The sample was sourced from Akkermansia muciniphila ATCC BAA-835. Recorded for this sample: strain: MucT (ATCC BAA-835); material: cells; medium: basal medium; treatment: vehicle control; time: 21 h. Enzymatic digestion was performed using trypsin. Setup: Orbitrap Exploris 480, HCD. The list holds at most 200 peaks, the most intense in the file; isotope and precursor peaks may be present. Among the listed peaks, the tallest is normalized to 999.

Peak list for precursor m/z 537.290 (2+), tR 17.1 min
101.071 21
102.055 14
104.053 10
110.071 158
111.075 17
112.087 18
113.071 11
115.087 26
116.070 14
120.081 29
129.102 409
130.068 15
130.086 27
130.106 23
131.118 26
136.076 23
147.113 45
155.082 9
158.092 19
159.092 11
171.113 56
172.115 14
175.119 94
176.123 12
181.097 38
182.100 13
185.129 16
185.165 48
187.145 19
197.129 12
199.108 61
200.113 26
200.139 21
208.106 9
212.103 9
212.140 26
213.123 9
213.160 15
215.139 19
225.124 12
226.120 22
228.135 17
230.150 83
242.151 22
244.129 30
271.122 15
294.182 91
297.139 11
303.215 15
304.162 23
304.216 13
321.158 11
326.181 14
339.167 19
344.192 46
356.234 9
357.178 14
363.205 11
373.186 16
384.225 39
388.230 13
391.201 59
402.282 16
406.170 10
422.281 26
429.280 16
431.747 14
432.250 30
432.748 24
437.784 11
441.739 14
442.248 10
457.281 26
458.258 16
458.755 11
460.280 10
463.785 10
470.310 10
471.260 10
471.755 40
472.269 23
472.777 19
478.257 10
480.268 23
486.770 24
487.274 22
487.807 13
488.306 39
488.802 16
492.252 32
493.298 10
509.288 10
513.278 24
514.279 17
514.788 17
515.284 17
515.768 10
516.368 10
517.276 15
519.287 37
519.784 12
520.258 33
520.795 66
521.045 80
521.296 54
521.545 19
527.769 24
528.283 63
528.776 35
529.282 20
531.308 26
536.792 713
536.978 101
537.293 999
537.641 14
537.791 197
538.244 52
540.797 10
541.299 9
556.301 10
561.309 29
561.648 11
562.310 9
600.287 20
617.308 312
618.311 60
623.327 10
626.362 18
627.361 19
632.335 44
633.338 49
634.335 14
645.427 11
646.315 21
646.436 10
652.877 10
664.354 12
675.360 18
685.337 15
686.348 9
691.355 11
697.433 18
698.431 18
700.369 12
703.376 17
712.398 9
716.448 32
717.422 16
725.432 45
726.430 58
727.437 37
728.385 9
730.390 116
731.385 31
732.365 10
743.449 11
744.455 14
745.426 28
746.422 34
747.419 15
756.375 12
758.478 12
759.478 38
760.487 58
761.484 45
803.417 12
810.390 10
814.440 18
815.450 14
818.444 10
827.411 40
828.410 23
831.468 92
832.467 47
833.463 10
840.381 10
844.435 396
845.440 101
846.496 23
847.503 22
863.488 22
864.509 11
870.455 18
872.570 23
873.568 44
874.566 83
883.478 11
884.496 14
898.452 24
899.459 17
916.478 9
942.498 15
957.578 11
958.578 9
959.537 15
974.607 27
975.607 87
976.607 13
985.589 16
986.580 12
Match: TKNLPELCR
Match confidence: 90%
Chemical formula: C45H80N14O14S
Bonds covered: 6 of 8
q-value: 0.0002
From protein: Bifunctional protein FolD (folD, B2UM17)
Taxon: Akkermansia muciniphila
Neutral mass: 1072.565 Da
Residues the ladder does not order: E6-C8
Peak annotations: 175.119 (y1 +R), 520.258 (y4 +ELC), 617.308 (y5 +P), 730.390 (y6 +L), 844.435 (y7 +N), 486.770 (y8^2 +K), 230.150 (b2 +TK), 344.192 (b3 +N), 457.281 (b4 +L), 158.092 (y1-NH3), 600.287 (y5-NH3), 827.411 (y7-NH3), 478.257 (y8-NH3^2), 212.140 (b2-H2O), 213.123 (b2-NH3), 326.181 (b3-H2O), 429.280 (a4), 528.283 (precursor-H2O^2), 528.776 (precursor-NH3^2), 537.293 (precursor^2), 102.055 (imm E), 112.087 (imm R-NH3), 176.123 (y1 13C), 487.274 (y8^2 13C), 529.282 (precursor-NH3^2 13C), 537.791 (precursor^2 13C), 618.311 (y5 13C), 828.410 (y7-NH3 13C), 845.440 (y7 13C)
Probable co-eluting peptide: RINELVHLAKEER [z=3] - 304.162 (y2), 513.278 (b4), 626.362 (b5), 632.335 (y5), 725.432 (b6), 745.426 (y6)